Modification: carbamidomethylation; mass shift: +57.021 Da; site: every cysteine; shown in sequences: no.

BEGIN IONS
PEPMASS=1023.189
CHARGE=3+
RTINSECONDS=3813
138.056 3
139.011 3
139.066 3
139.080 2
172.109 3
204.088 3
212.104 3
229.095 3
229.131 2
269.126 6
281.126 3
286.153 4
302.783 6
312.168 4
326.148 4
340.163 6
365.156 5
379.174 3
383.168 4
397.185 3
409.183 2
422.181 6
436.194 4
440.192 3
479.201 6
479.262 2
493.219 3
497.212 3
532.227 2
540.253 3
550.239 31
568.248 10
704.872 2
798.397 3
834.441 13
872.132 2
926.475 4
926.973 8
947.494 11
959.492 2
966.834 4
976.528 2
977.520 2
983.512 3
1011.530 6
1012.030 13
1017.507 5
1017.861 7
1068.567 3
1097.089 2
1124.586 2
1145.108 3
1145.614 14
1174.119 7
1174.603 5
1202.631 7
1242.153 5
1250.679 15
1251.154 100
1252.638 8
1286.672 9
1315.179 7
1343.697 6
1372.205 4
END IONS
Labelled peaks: 212.104 = internal GGP; 229.095 = b4; 269.126 = internal GGGP; 286.153 = internal ER; 326.148 = b5; 340.163 = internal PGGGA; 365.156 = b6-H2O; 383.168 = b6; 422.181 = b7-H2O; 440.192 = b7; 479.201 = b8-H2O; 479.262 = internal PGGPGL; 497.212 = b8; 540.253 = a9; 550.239 = b9-H2O; 568.248 = b9; 704.872 = y12(2+); 926.475 = y17(2+); 959.492 = y9-NH3; 976.528 = y9; 1011.530 = y19(2+); 1012.030 = y19(2+) 13C; 1017.507 = p-NH3(3+); 1145.108 = y22(2+); 1242.153 = y25-NH3(2+)
Peptide call: GGGGPGGGAPGGPGLGLGSLGEERFPVVNTAYGR
P(correct): 0.90
PTMs: none
Calculated mass: 3066.5271 Da
Explained intensity: 33%
Bond coverage: 11 of 33
Observed mass: 3066.545 Da
Order taken from the database: P10-G12, P13-L15, G16-L17, G18-E22, E23-F25, P26-R34

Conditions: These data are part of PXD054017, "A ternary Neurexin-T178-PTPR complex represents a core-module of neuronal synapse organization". Species listed for the study: Mus musculus and Rattus norvegicus. Digestion was done with trypsin. Peptides were fragmented with HCD.